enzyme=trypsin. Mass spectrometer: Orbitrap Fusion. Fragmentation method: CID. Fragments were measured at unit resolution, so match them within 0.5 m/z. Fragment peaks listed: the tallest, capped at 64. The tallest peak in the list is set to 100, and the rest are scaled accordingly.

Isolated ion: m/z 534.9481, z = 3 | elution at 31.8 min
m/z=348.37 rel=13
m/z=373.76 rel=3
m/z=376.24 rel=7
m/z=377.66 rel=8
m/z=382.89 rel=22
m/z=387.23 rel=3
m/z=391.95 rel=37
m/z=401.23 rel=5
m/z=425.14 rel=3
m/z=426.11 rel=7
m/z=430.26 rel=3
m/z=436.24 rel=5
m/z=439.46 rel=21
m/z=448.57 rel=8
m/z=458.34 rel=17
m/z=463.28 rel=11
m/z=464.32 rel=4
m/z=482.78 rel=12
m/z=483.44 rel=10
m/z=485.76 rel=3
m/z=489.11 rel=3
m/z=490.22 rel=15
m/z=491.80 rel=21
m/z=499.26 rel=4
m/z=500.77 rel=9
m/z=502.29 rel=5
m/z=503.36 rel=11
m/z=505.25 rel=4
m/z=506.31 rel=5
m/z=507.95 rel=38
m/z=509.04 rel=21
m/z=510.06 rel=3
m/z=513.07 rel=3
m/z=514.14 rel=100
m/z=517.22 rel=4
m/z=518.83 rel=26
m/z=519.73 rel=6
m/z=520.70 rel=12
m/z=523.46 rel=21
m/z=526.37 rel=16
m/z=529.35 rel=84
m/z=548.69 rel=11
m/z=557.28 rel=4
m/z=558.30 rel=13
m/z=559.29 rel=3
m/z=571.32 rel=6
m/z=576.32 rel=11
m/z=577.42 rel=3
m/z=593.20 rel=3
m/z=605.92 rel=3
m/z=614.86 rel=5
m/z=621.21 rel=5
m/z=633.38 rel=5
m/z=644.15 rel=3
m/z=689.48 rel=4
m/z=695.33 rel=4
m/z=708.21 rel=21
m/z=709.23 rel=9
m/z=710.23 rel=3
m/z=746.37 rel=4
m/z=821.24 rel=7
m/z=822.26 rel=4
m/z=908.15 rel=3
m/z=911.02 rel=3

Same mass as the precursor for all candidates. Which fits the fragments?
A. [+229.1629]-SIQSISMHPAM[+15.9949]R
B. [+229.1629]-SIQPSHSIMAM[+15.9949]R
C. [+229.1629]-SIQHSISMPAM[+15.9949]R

C, [+229.1629]-SIQHSISMPAM[+15.9949]R. Ion types: b and y; matched: 7 for A, 6 for B and 16 for C.

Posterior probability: 99%
Assigned peaks: {"529.35": "precursor-H2O+++", "391.95": "b5++ or y10+++", "708.21": "y6", "439.46": "b6-H2O++", "491.80": "b7++", "523.46": "y9++", "490.22": "y4", "348.37": "b4++", "558.30": "b3", "482.78": "b7-H2O++", "709.23": "y6 isotope", "821.24": "y7", "621.21": "y5", "695.33": "b4", "822.26": "y7 isotope", "430.26": "b2", "559.29": "b3 isotope"}